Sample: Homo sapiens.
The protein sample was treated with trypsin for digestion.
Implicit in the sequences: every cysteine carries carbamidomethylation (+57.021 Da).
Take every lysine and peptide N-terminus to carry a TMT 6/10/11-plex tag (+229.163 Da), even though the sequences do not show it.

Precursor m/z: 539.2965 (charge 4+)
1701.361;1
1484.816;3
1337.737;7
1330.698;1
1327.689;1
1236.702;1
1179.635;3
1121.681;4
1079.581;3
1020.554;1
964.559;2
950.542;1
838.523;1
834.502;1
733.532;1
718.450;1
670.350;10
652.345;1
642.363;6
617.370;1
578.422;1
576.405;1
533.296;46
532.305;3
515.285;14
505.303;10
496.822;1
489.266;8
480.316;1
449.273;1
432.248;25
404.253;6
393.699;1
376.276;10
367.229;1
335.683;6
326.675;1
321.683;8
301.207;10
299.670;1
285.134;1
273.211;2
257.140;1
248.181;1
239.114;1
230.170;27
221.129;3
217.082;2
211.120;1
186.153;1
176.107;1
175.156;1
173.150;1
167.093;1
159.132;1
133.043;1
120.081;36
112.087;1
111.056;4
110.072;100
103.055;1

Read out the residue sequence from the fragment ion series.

At charge 4+, a precursor m/z of 539.2965 gives a neutral mass of 2153.157 Da.

y ions read from the C-terminal end; the starting point is water plus a proton (19.018):
y1 376.276: +357.258 = K(+229.16)
y2 733.532: +357.256 = K(+229.16)
y(n) 1121.681: +388.149 = a stretch of undetermined residues
y(n) 1236.702: +115.021 = D
y(n) 1337.737: +101.035 = T
y(n) 1484.816: +147.079 = F
From the final y ion to the whole peptide (MH+): 669.35 = a stretch of undetermined residues

The b-ion series, read from the N-terminus, with a start of 1.007 (one proton):
b1 301.207: +300.200 = A with the terminal +229.16
b2 432.248: +131.041 = M
b3 533.296: +101.048 = T
b4 670.350: +137.054 = H

From these steps alone: AMTHFTD[gap 388.149]KK.

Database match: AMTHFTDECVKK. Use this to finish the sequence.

EC(cam)V accounts for the 388.149 gap (calc. 388.142).
The peptide's calculated mass is 2153.158 Da.

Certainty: 99%
What each peak is: 376.276 = y1, 733.532 = y2, 496.822 = y4²⁺, 1121.681 = y5, 1236.702 = y6, 1337.737 = y7, 1484.816 = y8, 301.207 = b1, 432.248 = b2, 533.296 = b3, 670.350 = b4, 335.683 = b4²⁺, 515.285 = b3-H2O, 652.345 = b4-H2O, 326.675 = b4-H2O²⁺, 273.211 = a1, 404.253 = a2, 505.303 = a3, 642.363 = a4, 211.120 = internal TH-CO, 217.082 = internal TD, 239.114 = internal TH, 257.140 = internal HF-CO, 285.134 = internal HF, 110.072 = imm(H), 120.081 = imm(F), 133.043 = imm(C(cam)), 230.170 = tag ion